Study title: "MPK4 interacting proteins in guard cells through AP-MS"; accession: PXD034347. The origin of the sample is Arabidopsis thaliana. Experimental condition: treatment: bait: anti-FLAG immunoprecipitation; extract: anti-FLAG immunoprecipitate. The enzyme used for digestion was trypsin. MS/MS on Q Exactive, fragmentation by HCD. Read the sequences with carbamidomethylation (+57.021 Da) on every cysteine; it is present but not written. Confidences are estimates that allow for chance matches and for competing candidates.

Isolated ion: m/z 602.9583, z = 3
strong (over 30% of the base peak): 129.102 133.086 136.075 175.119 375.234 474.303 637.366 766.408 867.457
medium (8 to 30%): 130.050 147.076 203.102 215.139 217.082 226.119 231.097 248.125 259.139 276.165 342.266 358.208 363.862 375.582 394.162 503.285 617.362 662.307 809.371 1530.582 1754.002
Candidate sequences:
1) TKSETDFMTEYVVTR | strong, 95%
Mods: none
Chemical formula: C78H123N19O28S
Calculated mass: 1805.8506 Da
Mass error: +1.4 ppm
Bond coverage: 8 of 14
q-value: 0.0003
Marked peaks:
136.08	imm. Y
175.12	y1
203.10	int. ET-CO
217.08	int. SE
231.10	int. ET
259.14	y2-NH3
276.17	y2
358.21	y3-NH3
375.23	y3
394.16	int. TEY
474.30	y4
637.37	y5
766.41	y6
809.37	b7
867.46	y7